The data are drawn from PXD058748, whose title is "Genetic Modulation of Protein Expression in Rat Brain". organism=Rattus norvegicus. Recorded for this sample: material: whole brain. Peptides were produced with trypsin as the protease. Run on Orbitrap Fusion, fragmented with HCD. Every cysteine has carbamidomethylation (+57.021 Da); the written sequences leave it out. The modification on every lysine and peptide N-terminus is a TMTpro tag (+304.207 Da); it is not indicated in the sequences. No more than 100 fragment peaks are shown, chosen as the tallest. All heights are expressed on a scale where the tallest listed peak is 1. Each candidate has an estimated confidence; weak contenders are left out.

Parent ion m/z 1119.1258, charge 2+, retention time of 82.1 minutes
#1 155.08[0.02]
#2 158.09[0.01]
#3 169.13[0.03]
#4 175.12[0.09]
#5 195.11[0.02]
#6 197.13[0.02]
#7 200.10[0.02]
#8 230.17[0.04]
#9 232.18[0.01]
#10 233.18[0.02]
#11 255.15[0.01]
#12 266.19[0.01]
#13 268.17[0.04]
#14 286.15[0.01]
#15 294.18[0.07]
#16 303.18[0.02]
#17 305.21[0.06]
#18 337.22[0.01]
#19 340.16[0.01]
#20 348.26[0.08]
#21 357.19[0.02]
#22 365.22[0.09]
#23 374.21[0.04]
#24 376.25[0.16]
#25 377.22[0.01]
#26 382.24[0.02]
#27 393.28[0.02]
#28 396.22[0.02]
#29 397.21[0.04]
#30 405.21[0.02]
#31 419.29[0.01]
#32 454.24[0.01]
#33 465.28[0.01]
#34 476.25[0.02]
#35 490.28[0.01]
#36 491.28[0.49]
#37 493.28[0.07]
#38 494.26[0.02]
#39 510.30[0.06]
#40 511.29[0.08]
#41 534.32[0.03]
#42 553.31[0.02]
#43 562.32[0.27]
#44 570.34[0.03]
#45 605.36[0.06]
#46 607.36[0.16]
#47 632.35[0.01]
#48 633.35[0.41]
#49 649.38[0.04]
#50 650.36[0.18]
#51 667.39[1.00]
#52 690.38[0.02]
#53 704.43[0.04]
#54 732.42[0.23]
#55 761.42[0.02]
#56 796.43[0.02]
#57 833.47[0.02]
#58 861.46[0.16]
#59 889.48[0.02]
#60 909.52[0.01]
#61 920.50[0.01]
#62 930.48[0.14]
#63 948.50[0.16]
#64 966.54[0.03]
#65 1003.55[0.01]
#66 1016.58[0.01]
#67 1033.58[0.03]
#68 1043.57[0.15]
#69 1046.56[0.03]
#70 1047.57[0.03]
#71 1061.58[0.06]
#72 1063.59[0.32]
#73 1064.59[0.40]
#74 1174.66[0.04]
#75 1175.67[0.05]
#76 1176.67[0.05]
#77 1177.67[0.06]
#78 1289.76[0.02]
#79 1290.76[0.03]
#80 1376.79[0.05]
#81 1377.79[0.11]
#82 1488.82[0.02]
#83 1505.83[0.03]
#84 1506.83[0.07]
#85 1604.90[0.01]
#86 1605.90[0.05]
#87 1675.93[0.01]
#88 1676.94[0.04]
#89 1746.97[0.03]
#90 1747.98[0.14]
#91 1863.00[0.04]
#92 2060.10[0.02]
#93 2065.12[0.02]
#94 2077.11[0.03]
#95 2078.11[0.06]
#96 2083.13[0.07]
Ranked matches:
- ADAAVESLIPGLEPPVAQR (high)
Modified residues: only the fixed ones | Calculated monoisotopic mass: 2236.2388 Da | Precursor mass error: -0.8 ppm | Intensity explained: 80% | Backbone bonds with an ion: 17 of 18 | Source protein: AP2-associated protein kinase 1 (Aak1, P0C1X8) | Protein positions: 826-844
Annotation: {"155.08": "int. PG", "158.09": "y1-NH3", "169.13": "int. PV-CO", "175.12": "y1", "195.11": "int. PP", "197.13": "int. PV", "200.10": "int. AQ", "268.17": "int. IPG", "286.15": "y2-NH3", "294.18": "int. PPV", "303.18": "y2", "305.21": "cleaved tag", "348.26": "a1", "357.19": "y3-NH3", "365.22": "int. PPVA", "374.21": "y3", "376.25": "b1", "396.22": "int. PVAQ", "397.21": "int. PGLE", "491.28": "b2", "493.28": "int. PPVAQ", "494.26": "int. PGLEP", "534.32": "a3", "553.31": "y5-NH3", "562.32": "b3", "570.34": "y5", "605.36": "a4", "633.35": "b4", "650.36": "y6-NH3", "667.39": "y6", "704.43": "a5", "732.42": "b5", "796.43": "y7", "833.47": "a6", "861.46": "b6", "909.52": "y8", "920.50": "a7", "930.48": "b7-H2O", "948.50": "b7", "966.54": "y9", "1033.58": "a8", "1043.57": "b8-H2O", "1046.56": "y10-NH3", "1047.57": "y10-NH3 M+1", "1061.58": "b8", "1063.59": "y10", "1064.59": "y10 M+1", "1174.66": "b9", "1175.67": "b9 M+1", "1176.67": "y11", "1177.67": "y11 M+1", "1289.76": "y12", "1376.79": "y13", "1505.83": "y14", "1604.90": "y15", "1675.93": "y16", "1746.97": "y17"}